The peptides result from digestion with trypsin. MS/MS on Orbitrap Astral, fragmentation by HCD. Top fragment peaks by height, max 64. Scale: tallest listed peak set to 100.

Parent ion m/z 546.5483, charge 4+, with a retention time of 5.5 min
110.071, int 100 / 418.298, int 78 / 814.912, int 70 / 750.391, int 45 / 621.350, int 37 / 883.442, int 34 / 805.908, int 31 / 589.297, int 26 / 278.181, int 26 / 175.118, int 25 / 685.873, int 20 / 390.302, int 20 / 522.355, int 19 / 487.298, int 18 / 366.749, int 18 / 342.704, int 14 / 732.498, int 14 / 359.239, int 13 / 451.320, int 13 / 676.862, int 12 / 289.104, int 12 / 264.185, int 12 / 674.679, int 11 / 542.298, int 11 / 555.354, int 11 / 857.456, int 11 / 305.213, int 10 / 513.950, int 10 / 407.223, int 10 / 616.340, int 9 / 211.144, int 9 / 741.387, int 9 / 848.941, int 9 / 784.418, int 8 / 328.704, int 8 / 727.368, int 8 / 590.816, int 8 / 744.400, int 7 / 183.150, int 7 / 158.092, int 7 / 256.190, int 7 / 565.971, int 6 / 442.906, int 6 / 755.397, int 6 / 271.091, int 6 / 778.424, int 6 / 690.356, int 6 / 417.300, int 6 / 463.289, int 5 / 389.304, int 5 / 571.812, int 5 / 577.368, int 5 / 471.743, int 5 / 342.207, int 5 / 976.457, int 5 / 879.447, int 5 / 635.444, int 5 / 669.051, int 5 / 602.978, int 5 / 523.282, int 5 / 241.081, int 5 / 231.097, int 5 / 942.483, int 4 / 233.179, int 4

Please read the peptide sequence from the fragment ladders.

Neutral mass 2182.164 Da (precursor m/z 546.5483, 4+).

Series: y; read from: C-terminus; start: water plus a proton (19.018):
y1 175.118: +156.100 = R
y3 359.239: +184.121 = maybe A + L/I; order not shown
y4 487.298: +128.059 = Q
y5 616.340: +129.042 = E
y6 744.400: +128.060 = Q
Delta (MH+ - last y): 1438.77 = an open gap

The b-ion series, read from the N-terminus, with a start of 1.007 (one proton):
b1 418.298: +417.291 = L/I with the terminal +304.21
b2 555.354: +137.056 = H
b? 942.483: +387.129 = an open gap

Between the cleavages of b 942.483 and y 744.400, by the precursor mass: 497.30 = an open gap

The steps fix [TMTpro]-LH<gap 387.129><gap 497.30>QEQ<gap 184.121>R, where a mass stands for residues that they leave open. Each L may be isoleucine.

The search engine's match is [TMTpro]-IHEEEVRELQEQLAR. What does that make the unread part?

387.129 = EEE (calculated 387.128)
497.30 = VREL (calculated 497.296)
184.121 = LA (calculated 184.121)
Peptide mass: 2182.167 Da (calculated).

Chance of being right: 99%
Labelled peaks: 110.071 = immonium H | 158.092 = y1-NH3 | 175.118 = y1 | 278.181 = b2(2+) | 305.213 = tag ion | 342.704 = b3(2+) | 359.239 = y3 | 390.302 = a1 | 407.223 = b4(2+) | 418.298 = b1 | 442.906 = b8(3+) | 471.743 = b5(2+) | 487.298 = y4 | 523.282 = b10(3+) | 555.354 = b2 | 571.812 = y9(2+) | 589.297 = y14(3+) | 590.816 = b7-NH3(2+) | 616.340 = y5 | 621.350 = y10(2+) | 676.862 = y11-H2O(2+) | 685.873 = y11(2+) | 727.368 = y6-NH3 | 741.387 = y12-H2O(2+) | 744.400 = y6 | 750.391 = y12(2+) | 784.418 = b10(2+) | 805.908 = y13-H2O(2+) | 814.912 = y13(2+) | 848.941 = b11(2+) | 883.442 = y14(2+) | 942.483 = b5